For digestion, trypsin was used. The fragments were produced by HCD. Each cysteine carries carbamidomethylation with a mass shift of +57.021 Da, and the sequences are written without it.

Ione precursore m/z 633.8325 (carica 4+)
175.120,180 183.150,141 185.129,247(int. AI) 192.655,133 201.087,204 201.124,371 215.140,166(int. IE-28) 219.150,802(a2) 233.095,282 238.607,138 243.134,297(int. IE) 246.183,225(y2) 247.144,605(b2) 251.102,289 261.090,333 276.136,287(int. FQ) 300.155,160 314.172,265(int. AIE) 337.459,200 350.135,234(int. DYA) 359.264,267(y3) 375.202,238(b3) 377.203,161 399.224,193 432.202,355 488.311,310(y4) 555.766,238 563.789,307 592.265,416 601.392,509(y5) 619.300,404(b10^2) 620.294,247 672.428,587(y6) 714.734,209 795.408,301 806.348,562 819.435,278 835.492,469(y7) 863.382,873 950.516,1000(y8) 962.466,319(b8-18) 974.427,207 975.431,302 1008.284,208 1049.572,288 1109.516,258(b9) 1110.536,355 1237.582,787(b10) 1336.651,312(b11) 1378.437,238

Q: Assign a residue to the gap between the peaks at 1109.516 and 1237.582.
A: A gap of 128.066 fits glutamine (Q), residue mass 128.059.

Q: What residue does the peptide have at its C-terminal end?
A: K, that is, lysine.

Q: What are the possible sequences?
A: VFQPIHEEEQVFVDYAIELVK, high

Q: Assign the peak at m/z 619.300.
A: m/z 619.300 is identified as b10^2, representing the first 10 residues (VFQPIHEEEQ), charge 2+.